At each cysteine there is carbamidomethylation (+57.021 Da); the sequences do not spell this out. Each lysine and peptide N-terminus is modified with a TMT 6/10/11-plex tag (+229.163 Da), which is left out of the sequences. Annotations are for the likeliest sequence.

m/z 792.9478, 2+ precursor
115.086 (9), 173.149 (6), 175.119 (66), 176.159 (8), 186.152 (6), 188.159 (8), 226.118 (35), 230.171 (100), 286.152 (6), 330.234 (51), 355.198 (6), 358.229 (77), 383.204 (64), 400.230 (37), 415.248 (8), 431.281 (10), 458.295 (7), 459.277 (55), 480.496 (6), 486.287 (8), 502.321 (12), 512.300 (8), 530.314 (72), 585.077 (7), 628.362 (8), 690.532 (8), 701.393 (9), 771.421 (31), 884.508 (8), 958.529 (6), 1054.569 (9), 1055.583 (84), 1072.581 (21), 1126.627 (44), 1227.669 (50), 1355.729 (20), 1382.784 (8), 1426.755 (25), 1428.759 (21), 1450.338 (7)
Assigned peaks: y1 (175.119), y3 (400.230), y6 (701.393), y9 (958.529), y10 (1055.583), y11 (1126.627), y12 (1227.669), b1 (358.229), b2 (459.277), b3 (530.314), b6 (771.421), b7 (884.508), b9 (1072.581), y2-17 (286.152), y3-17 (383.204), b3-18 (512.300), b9-18 (1054.569), a1 (330.234), a2 (431.281), a3 (502.321), internal-PQ (226.118), internal-PSGL (355.198), whole tag (230.171)
Assignment: QTAPSGLSTLPQR
Confidence: confident, 99%
Mods: only the fixed ones
Chemical formula: C65[13C]4H118N19[15N]O22
Monoisotopic mass: 1583.8834 Da
Cleavages seen: 9 of 12
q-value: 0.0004
Protein match: Aurora kinase B (AURKB, Q96GD4)
Protein's organism: Homo sapiens
Precursor neutral mass: 1583.881 Da
Stretches of unproven order: S5-G6, S8-T9, P11-Q12

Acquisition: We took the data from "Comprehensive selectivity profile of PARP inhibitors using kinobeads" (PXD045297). Organism: Homo sapiens. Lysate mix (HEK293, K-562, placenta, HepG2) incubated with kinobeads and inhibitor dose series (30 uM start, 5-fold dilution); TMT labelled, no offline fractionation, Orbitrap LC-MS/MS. Experimental condition: material: lysate mix of HEK293, K-562, HepG2 cells and placenta; method: kinobeads pull-down, TMT labelled. Digestion of the proteins employed trypsin.